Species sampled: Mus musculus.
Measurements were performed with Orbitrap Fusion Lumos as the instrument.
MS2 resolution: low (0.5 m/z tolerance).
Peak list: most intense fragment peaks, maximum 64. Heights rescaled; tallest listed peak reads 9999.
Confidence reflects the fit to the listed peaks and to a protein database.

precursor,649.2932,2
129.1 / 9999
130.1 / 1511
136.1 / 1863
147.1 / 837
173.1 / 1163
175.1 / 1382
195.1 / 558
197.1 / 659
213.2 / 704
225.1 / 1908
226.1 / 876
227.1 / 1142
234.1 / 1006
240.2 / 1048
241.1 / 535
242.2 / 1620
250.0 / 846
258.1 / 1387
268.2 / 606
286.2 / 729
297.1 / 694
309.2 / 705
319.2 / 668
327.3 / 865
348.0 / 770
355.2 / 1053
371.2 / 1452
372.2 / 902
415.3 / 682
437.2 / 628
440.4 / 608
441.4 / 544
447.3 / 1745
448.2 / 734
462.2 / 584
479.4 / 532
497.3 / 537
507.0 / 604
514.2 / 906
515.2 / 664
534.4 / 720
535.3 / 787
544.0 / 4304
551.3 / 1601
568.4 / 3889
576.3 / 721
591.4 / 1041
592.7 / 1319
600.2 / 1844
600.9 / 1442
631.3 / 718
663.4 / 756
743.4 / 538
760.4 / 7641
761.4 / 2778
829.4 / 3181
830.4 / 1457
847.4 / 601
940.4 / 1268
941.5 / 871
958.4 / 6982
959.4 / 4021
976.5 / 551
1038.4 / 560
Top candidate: IKES[Phospho]PSEQGSR
Est. probability: 99%
Lower-ranked matches: -
Modified residues: phosphorylation on S4 | Chemical formula: C49H85N16O23P | Monoisotopic mass: 1296.5711 Da | Explained intensity: 48% | Backbone bonds with an ion: 9 of 10 | Protein's organism: Mus musculus | Observed mass: 1296.572 Da | Order not shown by the fragments: G9-S10
Interpreted peaks: y7 = 760.4; y9-H3PO4 = 958.4; y10-H3PO4++ = 544.0; y9-H3PO4 M+1 = 959.4; y8-H3PO4 = 829.4; y7 M+1 = 761.4; b2-NH3 = 225.1; p-H3PO4++ = 600.2; y4 = 447.3; b2 = 242.2; y8-H3PO4 M+1 = 830.4; b3 = 371.2; y1 = 175.1; y10++ = 592.7; y6 = 663.4; y5 = 576.3; y8-H3PO4++ = 415.3; y3 = 319.2; b4-H3PO4 = 440.4; y9-H2O = 1038.4; y7-NH3 = 743.4